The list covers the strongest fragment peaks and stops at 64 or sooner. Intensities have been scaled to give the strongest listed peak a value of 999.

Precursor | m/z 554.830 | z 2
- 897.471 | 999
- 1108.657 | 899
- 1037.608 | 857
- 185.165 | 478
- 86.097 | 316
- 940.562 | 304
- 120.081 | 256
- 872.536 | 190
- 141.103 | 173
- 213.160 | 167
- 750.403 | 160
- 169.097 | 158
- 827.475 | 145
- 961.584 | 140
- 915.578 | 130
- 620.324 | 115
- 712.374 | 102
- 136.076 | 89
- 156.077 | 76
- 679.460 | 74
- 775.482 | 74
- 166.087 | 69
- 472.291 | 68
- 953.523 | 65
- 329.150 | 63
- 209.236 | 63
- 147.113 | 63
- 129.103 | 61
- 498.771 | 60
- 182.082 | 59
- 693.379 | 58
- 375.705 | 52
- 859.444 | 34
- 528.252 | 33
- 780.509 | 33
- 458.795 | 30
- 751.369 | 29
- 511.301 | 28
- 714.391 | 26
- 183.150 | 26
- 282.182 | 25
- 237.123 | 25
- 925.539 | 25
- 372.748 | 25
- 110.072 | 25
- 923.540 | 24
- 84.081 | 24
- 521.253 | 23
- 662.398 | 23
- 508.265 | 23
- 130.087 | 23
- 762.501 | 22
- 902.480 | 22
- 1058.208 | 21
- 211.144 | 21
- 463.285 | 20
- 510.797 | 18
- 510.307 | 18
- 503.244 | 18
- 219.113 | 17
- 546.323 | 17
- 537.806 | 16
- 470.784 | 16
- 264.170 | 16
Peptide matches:
- APLLRKTYF	very strong
Monoisotopic mass: 1107.6441 Da | Bond coverage: 7 of 8 | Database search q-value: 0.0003 | Order not fixed by the main ion series: R5-K6
Marked peaks: immonium K-17 84.08, immonium L/I 86.10, immonium F 120.08, immonium Y 136.08, a2 141.10, y1 166.09, b2 169.10, b3-18 264.17, b3 282.18, y2 329.15, b8-18^2+ 463.29, y7^2+ 470.78, b8^2+ 472.29, y8-18^2+ 510.31, y8-17^2+ 510.80, parent-17^2+ 546.32, b6 679.46, y5 714.39, b7-18 762.50, b7 780.51, y6 827.48, y7-17 923.54, y7 940.56, y8 1037.61, parent 1108.66

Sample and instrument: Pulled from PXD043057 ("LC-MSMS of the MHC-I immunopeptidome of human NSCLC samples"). Origin (species): Homo sapiens. Sample details: material: lung tumor tissue; clinical group: non-small cell lung carcinoma; extract: MHC class I immunoprecipitation (W6/32), eluted peptides. The peptides under study were measured in the absence of a protease digestion step. Instrument used: orbitrap.